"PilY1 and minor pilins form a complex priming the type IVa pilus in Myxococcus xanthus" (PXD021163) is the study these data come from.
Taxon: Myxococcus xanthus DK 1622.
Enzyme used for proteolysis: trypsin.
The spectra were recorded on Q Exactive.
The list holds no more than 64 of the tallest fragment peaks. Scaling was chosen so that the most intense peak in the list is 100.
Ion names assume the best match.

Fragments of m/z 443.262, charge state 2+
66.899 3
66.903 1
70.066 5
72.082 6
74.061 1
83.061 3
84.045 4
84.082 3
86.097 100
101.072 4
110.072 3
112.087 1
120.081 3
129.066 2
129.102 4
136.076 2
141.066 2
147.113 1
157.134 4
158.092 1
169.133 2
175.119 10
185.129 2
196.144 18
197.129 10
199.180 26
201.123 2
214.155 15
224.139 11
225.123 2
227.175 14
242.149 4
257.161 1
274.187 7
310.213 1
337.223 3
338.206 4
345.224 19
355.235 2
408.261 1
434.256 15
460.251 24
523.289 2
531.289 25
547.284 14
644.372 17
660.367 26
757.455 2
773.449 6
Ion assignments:
86.10	Imm-L/I
199.18	LL-CO internal
531.29	y5
460.25	y4
345.22	y3
644.37	y6
214.16	a2
434.26	prec-H2O++
227.18	LL internal
224.14	b2-H2O
175.12	y1
242.15	b2
338.21	b3-NH3
101.07	a1
84.05	Imm-Q-NH3
157.13	LA-CO internal
337.22	b3-H2O
225.12	b2-NH3
185.13	LA internal
355.24	b3
757.46	y7
523.29	b5-H2O
158.09	y1-NH3
408.26	b4-H2O
112.09	Imm-R-NH3
Peptide candidates:
* QLLAN(deam)GLR	high, 99%
Modifications: deamidation on N5; Molecular formula: C38H68N12O12; Intensity explained: 71%; Organism: Myxococcus xanthus; Stretches of unproven order: G6-L7